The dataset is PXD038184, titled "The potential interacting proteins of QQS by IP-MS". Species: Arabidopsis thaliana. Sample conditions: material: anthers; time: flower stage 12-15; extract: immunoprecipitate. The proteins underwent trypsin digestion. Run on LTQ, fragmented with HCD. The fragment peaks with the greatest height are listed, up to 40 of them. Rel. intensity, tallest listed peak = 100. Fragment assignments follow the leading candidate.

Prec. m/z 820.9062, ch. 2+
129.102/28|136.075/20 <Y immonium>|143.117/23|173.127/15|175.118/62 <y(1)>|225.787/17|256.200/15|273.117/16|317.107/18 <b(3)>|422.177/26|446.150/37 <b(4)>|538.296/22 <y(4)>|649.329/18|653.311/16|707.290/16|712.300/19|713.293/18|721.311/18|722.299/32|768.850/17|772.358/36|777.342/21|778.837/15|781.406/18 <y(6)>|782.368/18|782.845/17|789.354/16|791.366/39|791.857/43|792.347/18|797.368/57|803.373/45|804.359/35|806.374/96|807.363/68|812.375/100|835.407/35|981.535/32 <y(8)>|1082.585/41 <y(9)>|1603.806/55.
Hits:
1. (cam)-SGDELTSLKDYVTR, probability 0.50
2. SGD(cam)ELTSLKDYVTR, probability 0.20
Too few site-determining ions to place the modification firmly.
Observed mass: 1639.798 Da